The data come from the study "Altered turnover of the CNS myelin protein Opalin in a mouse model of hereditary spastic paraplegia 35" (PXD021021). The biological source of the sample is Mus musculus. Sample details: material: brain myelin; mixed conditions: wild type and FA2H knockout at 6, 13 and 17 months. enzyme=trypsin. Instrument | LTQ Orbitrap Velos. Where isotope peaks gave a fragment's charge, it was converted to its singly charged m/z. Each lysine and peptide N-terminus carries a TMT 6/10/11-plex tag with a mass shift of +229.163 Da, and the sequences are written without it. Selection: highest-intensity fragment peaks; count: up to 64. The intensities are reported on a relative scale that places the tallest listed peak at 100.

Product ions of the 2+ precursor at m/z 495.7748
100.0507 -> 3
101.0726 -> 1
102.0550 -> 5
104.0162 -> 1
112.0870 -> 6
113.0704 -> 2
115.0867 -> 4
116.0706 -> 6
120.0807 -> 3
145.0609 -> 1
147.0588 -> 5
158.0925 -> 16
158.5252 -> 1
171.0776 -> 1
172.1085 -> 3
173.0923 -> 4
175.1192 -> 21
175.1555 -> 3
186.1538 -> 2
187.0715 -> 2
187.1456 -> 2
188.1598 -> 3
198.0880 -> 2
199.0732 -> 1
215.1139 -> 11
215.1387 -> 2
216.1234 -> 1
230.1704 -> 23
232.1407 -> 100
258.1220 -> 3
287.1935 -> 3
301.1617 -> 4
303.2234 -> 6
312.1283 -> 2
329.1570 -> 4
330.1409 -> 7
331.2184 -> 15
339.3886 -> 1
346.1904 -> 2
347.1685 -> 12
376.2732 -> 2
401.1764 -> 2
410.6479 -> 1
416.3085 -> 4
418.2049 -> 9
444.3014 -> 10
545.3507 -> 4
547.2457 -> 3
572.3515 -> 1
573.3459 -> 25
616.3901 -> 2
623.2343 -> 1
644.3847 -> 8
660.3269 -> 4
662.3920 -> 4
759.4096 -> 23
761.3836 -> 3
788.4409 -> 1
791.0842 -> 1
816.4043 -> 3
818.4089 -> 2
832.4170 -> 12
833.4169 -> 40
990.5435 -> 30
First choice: TIEAN(deam)GR
Certainty: firm, 99%
PTMs: deamidation on N5
Share of listed intensity explained: 72%
Cleavages seen: 6 of 6
Species: Mus musculus
Observed mass: 989.535 Da
Assignments: 232.1407 -> y2 | 990.5435 -> prec | 573.3459 -> b3 | 759.4096 -> b5 | 230.1704 -> whole tag | 175.1192 -> y1 | 158.0925 -> y1-NH3 | 331.2184 -> b1 | 347.1685 -> y3 | 215.1139 -> y2-NH3 | 444.3014 -> b2 | 418.2049 -> y4 | 644.3847 -> b4 | 330.1409 -> y3-NH3 | 303.2234 -> a1 | 112.0870 -> immonium R-NH3 | 102.0550 -> immonium E | 416.3085 -> a2 | 545.3507 -> a3 | 660.3269 -> y6 | 329.1570 -> y3-H2O | 547.2457 -> y5 | 401.1764 -> y4-NH3 | 616.3901 -> a4 | 187.0715 -> AN(deam) internal